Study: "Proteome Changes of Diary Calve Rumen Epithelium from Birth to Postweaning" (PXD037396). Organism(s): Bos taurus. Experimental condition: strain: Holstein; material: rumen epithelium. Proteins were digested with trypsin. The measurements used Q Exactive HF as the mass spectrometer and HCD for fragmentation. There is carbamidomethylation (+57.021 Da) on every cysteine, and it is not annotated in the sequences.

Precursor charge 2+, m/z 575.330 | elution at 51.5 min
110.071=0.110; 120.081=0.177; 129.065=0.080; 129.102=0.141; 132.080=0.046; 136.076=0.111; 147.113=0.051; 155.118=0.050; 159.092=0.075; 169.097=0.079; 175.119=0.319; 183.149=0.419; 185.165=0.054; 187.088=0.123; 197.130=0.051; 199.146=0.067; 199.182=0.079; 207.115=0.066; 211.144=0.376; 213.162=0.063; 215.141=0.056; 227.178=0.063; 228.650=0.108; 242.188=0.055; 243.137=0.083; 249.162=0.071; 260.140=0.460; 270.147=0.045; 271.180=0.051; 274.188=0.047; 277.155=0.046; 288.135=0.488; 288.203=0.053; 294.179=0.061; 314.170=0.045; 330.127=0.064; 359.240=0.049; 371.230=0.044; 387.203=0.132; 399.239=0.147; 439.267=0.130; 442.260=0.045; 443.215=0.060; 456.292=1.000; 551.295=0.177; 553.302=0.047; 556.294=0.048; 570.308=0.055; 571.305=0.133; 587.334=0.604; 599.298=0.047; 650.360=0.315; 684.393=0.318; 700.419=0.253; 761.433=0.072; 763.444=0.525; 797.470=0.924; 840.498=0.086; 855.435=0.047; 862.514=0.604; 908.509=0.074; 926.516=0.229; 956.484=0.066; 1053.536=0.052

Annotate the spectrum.
y1 +R at 175.12, y4 +FTQ at 551.30, y5 +V at 650.36, y6 +L at 763.44, y7 +V at 862.51, b2 +TW at 288.14, b3 +V at 387.20, a2 at 260.14, internal WVL at 399.24, F immonium at 120.08, W immonium at 159.09

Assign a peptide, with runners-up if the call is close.
TWVLVFTQR (confidence 0.90)
Probable co-eluting peptide: LKEAELLEPLMPAIR [z=3] - b2 at 242.19, y2 at 288.20, y3 at 359.24, b3 at 371.23, y4 at 456.29, b5 at 571.31, y5 at 587.33, b6 at 684.39, y6 at 700.42, y7 at 797.47, b8 at 926.52